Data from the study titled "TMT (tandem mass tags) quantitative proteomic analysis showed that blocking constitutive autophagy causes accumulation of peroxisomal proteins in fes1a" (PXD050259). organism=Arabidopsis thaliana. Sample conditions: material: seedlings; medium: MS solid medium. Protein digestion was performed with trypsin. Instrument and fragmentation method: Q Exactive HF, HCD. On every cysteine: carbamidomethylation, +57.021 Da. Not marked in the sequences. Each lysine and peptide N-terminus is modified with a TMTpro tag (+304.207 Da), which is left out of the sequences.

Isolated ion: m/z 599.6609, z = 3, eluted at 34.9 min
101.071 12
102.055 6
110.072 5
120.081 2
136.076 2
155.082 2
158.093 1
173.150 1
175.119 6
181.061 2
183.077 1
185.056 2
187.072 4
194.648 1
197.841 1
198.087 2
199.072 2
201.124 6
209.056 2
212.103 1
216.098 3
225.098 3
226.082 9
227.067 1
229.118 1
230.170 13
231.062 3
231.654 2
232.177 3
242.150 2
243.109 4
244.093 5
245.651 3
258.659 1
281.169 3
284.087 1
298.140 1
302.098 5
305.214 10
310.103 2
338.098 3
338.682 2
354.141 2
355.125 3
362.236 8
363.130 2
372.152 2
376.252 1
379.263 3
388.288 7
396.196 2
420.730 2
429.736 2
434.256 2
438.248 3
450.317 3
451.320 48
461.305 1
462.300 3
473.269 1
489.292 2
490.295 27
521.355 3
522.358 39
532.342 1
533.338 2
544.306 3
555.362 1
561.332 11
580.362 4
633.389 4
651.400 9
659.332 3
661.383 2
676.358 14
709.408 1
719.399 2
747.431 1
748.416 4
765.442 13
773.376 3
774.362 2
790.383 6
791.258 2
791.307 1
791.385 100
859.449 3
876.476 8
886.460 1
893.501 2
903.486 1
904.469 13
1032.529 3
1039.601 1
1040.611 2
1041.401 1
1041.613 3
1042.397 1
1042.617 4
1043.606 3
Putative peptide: GQADDIQNEAK, high
Mods: only the fixed ones
Precursor mass error: +2.6 ppm
Share of listed intensity explained: 74%
Order not shown by the fragments: none
Ions assigned:
451.320 → y1
522.358 → y2
651.400 → y3
765.442 → y4
893.501 → y5
362.236 → b1
490.295 → b2
561.332 → b3
676.358 → b4
791.385 → b5
904.469 → b6
1032.529 → b7
633.389 → y3-H2O
747.431 → y4-H2O
748.416 → y4-NH3
876.476 → y5-NH3
438.248 → y5-H2O^2+
473.269 → b2-NH3
544.306 → b3-NH3
659.332 → b4-NH3
773.376 → b5-H2O
774.362 → b5-NH3
886.460 → b6-H2O
462.300 → a2
533.338 → a3
187.072 → internal AD
201.124 → internal DI-CO
216.098 → internal NE-CO
226.082 → internal NE-H2O
229.118 → internal DI
231.062 → internal DD
242.150 → internal IQ
243.109 → internal QN
244.093 → internal NE
302.098 → internal ADD
354.141 → internal QNE-H2O
372.152 → internal QNE
101.071 → imm Q
102.055 → imm E
305.214 → tag ion